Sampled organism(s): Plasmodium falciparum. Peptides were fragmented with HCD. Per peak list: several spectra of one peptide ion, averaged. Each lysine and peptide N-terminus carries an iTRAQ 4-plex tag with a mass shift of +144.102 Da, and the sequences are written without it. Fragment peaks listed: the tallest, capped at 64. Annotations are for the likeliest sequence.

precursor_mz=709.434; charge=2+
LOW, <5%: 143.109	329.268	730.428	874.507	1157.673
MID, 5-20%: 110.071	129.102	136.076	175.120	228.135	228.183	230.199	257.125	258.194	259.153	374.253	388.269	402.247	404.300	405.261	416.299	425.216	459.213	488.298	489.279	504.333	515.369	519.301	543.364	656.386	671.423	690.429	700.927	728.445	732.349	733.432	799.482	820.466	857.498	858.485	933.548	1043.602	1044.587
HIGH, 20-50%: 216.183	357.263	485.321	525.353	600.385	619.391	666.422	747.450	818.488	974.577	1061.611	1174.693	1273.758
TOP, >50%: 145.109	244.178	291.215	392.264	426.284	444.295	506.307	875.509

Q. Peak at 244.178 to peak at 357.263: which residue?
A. That is a gap of 113.085, so it matches leucine or isoleucine (L/I) (residue mass 113.084).

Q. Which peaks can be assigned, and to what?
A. 291.215: y1, 392.264: y2, 506.307: y3, 619.391: y4, 690.429: y5, 747.450: y6, 818.488: y7, 875.509: y8, 974.577: y9, 1061.611: y10, 1174.693: y11, 244.178: b1, 357.263: b2, 444.295: b3, 543.364: b4, 600.385: b5, 671.423: b6, 728.445: b7, 799.482: b8, 374.253: y2-H2O, 488.298: y3-H2O, 489.279: y3-NH3, 730.428: y6-NH3, 857.498: y8-H2O, 858.485: y8-NH3, 1043.602: y10-H2O, 1044.587: y10-NH3, 1157.673: y11-NH3, 426.284: b3-H2O, 525.353: b4-H2O, 216.183: a1, 329.268: a2, 416.299: a3, 515.369: a4, 700.927: precursor-NH3 2+, 228.135: int(IN), 257.125: int(GAGA), 145.109: cleaved tag

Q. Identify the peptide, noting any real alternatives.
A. VLSVGAGAINTK [firm, 99%]

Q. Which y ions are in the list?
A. y1, y2, y3, y4, y5, y6, y7, y8, y9, y10 and y11.